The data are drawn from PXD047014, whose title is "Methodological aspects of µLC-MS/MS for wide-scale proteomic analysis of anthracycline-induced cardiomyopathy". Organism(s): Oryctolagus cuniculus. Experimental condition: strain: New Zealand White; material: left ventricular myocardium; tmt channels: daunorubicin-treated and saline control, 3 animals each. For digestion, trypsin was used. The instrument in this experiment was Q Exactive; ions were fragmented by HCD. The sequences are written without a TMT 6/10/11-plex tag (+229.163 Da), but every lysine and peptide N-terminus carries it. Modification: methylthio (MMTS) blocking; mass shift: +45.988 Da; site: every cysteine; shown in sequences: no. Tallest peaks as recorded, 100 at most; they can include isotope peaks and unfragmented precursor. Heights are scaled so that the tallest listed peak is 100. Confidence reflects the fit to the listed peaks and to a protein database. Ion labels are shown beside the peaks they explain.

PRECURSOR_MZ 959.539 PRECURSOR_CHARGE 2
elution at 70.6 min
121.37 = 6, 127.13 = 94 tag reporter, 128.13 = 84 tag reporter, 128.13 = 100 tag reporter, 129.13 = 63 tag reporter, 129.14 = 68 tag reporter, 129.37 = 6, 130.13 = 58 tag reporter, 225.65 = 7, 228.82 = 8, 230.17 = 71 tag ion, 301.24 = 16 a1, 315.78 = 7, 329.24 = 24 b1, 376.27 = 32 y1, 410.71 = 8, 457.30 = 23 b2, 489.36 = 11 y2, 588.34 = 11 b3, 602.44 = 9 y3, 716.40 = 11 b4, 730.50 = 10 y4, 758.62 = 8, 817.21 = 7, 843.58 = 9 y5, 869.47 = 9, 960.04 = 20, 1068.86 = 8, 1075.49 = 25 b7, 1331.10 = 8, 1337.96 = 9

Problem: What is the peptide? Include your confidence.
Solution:
  VQMQEDDIQLLK, high